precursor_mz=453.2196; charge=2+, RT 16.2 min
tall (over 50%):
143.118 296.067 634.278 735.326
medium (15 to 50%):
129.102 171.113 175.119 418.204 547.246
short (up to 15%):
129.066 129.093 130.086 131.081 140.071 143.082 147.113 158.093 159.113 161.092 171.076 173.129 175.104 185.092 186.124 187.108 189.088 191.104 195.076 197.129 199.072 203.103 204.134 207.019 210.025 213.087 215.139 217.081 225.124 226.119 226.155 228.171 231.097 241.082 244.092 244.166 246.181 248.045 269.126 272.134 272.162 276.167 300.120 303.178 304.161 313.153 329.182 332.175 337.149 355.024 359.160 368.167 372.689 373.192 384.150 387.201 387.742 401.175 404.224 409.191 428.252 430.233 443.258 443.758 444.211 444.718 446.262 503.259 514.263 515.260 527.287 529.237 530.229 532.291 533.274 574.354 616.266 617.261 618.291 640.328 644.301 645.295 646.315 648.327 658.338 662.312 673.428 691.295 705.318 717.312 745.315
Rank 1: GITSENER [firm]
Mods: none
Molecular formula: C35H60N12O16
Calculated mass: 904.4250 Da
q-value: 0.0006
Order not fixed by the main ion series: G1-I2
What each peak is:
m/z 175.119: y1
m/z 304.161: y2
m/z 418.204: y3
m/z 547.246: y4
m/z 634.278: y5
m/z 735.326: y6
m/z 368.167: y6++
m/z 171.113: b2
m/z 272.162: b3
m/z 158.093: y1-NH3
m/z 401.175: y3-NH3
m/z 529.237: y4-H2O
m/z 616.266: y5-H2O
m/z 717.312: y6-H2O
m/z 359.160: y6-H2O++
m/z 143.118: a2
m/z 244.166: a3
m/z 444.211: precursor-H2O++
m/z 161.092: int(TS-CO)
m/z 171.076: int(TS-H2O)
m/z 189.088: int(TS)
m/z 197.129: int(IT-H2O)
m/z 199.072: int(SE-H2O)
m/z 215.139: int(IT)
m/z 217.081: int(SE)
m/z 244.092: int(EN)

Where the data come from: In terms of species, the sample is from Homo sapiens. The digesting enzyme was trypsin. Spectra from Q Exactive, fragmentation method HCD.